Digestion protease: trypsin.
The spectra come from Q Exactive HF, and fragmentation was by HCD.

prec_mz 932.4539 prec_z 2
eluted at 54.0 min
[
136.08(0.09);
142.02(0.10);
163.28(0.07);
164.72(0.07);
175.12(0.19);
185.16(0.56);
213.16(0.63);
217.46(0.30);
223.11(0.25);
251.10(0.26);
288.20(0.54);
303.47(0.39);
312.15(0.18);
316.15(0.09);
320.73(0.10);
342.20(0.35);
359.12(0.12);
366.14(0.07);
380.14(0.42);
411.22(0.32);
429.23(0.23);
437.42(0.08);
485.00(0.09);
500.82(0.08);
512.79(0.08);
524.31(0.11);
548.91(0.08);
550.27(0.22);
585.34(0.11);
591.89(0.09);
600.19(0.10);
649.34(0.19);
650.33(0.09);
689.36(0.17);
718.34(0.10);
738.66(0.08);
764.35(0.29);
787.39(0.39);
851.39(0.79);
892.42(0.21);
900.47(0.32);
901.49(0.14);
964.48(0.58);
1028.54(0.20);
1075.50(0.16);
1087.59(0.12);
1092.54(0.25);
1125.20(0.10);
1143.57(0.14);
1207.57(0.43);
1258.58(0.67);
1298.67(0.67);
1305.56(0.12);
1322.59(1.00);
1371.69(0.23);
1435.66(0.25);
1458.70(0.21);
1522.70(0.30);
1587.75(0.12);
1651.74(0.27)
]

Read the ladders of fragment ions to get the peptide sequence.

The uncharged mass of the precursor at m/z 932.4539 (2+) is 1862.893 Da.

From the C-terminus, the y series, with water plus one proton (19.018) as its origin:
y1 175.12: +156.10 = R
y2 288.20: +113.08 = L/I
y4 550.27: +262.07 = maybe D + M(+15.99), or M + M; order not shown
y5 649.34: +99.07 = V
y6 764.35: +115.01 = D
y7 851.39: +87.04 = S
y8 964.48: +113.09 = L/I
y9 1092.54: +128.06 = Q
y10 1207.57: +115.03 = D
y11 1322.59: +115.02 = D
y12 1435.66: +113.07 = L/I
y13 1522.70: +87.04 = S
y14 1651.74: +129.04 = E
Delta (MH+ - last y): 212.16 = maybe L/I + V; order not shown

b ladder from the N-terminus, baseline proton = 1.007:
b2 213.16: +212.15 = maybe L/I + V; order not shown
b3 342.20: +129.04 = E
b4 429.23: +87.03 = S

From these steps alone: [212.15]ESLDDQLSDV[262.07]LR. L = Leu or Ile.

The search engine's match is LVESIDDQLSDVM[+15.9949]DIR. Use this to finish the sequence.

LV weighs 212.152, for the gap of 212.15.
M[+15.9949]D weighs 262.062, for the gap of 262.07.
Its calculated mass is 1862.893 Da, and the precursor gives 1862.893.

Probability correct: 0.99
What each peak is:
1322.59	y11
851.39	y7
213.16	b2
964.48	y8
185.16	a2
288.20	y2
1207.57	y10
787.39	y7-CH4SO
342.20	b3
411.22	b4-H2O
900.47	y8-CH4SO
1522.70	y13
764.35	y6
1651.74	y14
1435.66	y12
1092.54	y9
429.23	b4
550.27	y4
1458.70	y13-CH4SO
1028.54	y9-CH4SO
175.12	y1
649.34	y5
1075.50	y9-NH3
1587.75	y14-CH4SO
1305.56	y11-NH3
359.12	int DDQ
524.31	b5-H2O
585.34	y5-CH4SO
718.34	y12(2+)
316.15	int VES